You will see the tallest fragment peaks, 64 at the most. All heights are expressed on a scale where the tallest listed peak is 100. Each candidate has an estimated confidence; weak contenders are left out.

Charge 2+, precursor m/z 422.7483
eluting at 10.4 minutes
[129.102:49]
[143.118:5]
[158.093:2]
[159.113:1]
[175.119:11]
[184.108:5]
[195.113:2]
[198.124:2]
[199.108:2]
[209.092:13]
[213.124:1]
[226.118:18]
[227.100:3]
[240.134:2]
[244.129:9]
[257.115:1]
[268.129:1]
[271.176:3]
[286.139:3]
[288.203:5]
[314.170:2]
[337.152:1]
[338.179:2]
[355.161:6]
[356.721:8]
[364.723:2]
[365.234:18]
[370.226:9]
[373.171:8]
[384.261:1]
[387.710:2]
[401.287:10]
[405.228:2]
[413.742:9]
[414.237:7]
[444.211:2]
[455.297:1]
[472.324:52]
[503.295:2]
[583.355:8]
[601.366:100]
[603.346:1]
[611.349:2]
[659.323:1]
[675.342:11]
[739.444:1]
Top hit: DKEALIR
Confidence: confident
Lower-ranked matches: nothing close
Formula: C36H65N11O12 | Theoretical neutral mass: 843.4814 Da | Precursor error: +0.7 ppm | Explained intensity: 70% | From protein: Uncharacterized protein (Amuc_2141, B2UPS1) | Protein positions: 49-55 | Protein's organism: Akkermansia muciniphila | Stretches of unproven order: none
Ions assigned:
[129.102:49] = unknown
[143.118:5] = unknown
[158.093:2] = y1-NH3
[159.113:1] = unknown
[175.119:11] = y1
[184.108:5] = unknown
[195.113:2] = unknown
[198.124:2] = unknown
[199.108:2] = unknown
[209.092:13] = unknown
[213.124:1] = unknown
[226.118:18] = b2-H2O
[227.100:3] = b2-NH3
[240.134:2] = unknown
[244.129:9] = b2
[257.115:1] = unknown
[268.129:1] = unknown
[271.176:3] = y2-NH3
[286.139:3] = unknown
[288.203:5] = y2
[314.170:2] = int(EAL)
[337.152:1] = unknown
[338.179:2] = unknown
[355.161:6] = b3-H2O
[356.721:8] = y6-NH3++
[364.723:2] = unknown
[365.234:18] = y6++
[370.226:9] = unknown
[373.171:8] = b3
[384.261:1] = y3-NH3
[387.710:2] = unknown
[401.287:10] = y3
[405.228:2] = unknown
[413.742:9] = parent-H2O++
[414.237:7] = parent-NH3++
[444.211:2] = b4
[455.297:1] = y4-NH3
[472.324:52] = y4
[503.295:2] = unknown
[583.355:8] = y5-H2O
[601.366:100] = y5
[603.346:1] = unknown
[611.349:2] = unknown
[659.323:1] = unknown
[675.342:11] = unknown
[739.444:1] = unknown

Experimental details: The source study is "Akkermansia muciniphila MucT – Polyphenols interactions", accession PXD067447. Organism(s): Akkermansia muciniphila ATCC BAA-835. The digesting enzyme was trypsin. MS2 spectra: HCD, acquired on Orbitrap Exploris 480.